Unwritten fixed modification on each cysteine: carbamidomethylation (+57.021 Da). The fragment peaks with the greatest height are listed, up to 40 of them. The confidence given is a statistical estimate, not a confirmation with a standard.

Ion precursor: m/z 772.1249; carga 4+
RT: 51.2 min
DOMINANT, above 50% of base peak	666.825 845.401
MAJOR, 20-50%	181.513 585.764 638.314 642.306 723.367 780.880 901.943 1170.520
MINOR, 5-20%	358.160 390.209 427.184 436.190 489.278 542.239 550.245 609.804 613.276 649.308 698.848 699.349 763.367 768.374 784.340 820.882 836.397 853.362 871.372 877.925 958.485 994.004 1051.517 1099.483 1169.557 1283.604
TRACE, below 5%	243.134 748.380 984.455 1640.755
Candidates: {"APGGGAMAGNSLDALLEDLGGGREQVCVASGR": 0.60, "PAGGGAMAGNSLDALLEDLGGGREQVCVASGR": 0.35}
Observed mass: 3084.470 Da
Fragment ions under the best match: LE internal = 243.134, LED internal = 358.160, y4 = 390.209, y5 = 489.278, b7 = 542.239, y11^2 = 609.804, b8 = 613.276, y12^2 = 638.314, y6 = 649.308, y13^2 = 666.825, y14^2 = 723.367, y7 = 748.380, y15^2 = 780.880, b10 = 784.340, y16-H2O^2 = 836.397, y16^2 = 845.401, b11-H2O = 853.362, b11 = 871.372, y17^2 = 901.943, y18^2 = 958.485, b12 = 984.455, y19^2 = 994.004, y20^2 = 1051.517, b13 = 1099.483, b25^2 = 1169.557, b14 = 1170.520, b15 = 1283.604, b18 = 1640.755

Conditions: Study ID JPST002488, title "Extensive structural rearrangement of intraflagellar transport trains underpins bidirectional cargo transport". The sample was prepared from Chlamydomonas reinhardtii. Recorded for this sample: strain: CC-4422 (dhc1b-3, mt+); genotype: dhc1b-3 temperature-sensitive dynein-2 heavy chain mutant; material: cilia; treatment: 34 °C for 10 hours, in situ DSSO cross-linking; medium: Tris-acetate-phosphate (TAP); extract: DSSO cross-linked peptides, size exclusion chromatography fraction; fraction: SEC A4. The peptides result from digestion with trypsin. Data were collected on Orbitrap Eclipse.